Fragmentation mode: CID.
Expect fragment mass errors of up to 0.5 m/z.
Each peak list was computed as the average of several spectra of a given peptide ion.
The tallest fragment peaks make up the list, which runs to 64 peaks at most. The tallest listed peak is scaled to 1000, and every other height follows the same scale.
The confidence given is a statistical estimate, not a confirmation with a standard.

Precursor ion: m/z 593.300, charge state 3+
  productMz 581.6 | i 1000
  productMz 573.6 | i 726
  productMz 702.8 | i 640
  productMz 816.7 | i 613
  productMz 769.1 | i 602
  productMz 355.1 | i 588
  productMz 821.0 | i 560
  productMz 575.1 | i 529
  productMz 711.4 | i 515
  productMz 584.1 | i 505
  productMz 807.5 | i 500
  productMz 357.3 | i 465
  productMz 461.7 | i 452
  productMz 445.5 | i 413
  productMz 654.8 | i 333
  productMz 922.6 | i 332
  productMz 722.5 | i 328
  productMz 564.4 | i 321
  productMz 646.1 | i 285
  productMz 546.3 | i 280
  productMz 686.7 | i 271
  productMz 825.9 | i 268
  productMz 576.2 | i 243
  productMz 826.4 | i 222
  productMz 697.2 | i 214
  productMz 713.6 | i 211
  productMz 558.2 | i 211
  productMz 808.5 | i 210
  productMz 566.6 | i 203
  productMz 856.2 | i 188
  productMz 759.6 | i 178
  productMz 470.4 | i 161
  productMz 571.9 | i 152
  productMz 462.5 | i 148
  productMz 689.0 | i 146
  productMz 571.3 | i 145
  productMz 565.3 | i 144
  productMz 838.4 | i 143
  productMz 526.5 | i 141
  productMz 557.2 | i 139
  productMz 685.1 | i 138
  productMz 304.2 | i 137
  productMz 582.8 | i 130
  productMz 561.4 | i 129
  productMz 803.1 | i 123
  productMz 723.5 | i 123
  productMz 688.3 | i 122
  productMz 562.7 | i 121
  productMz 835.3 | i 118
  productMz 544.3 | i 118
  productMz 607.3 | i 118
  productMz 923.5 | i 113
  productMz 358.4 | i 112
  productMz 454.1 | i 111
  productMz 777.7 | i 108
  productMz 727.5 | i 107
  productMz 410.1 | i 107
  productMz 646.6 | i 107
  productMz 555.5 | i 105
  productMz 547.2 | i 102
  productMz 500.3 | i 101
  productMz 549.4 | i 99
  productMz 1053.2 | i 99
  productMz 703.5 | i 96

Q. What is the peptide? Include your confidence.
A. HSQGPGYESLDHLPLK
Probability: 0.99

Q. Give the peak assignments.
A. 357.3 y3, 470.4 y4, 607.3 y5, 722.5 y6, 922.6 y8, 461.7 y8^2+, 526.5 y9^2+, 685.1 y12^2+, 713.6 y13^2+, 777.7 y14^2+, 821.0 y15^2+, 410.1 b4, 564.4 b6, 727.5 b7, 654.8 b12^2+, 711.4 b13^2+, 816.7 b15^2+, 546.3 b6-H2O, 358.4 y3 isotope, 547.2 b6-H2O isotope, 565.3 b6 isotope, 723.5 y6 isotope, 923.5 y8 isotope

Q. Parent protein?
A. Uncharacterized protein C12G12.12 (SPAC12G12.12, Q09875), residues 58 to 73.

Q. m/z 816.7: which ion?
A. That peak, m/z 816.7, is b15^2+: the first 15 residues (HSQGPGYESLDHLPL), charge 2+.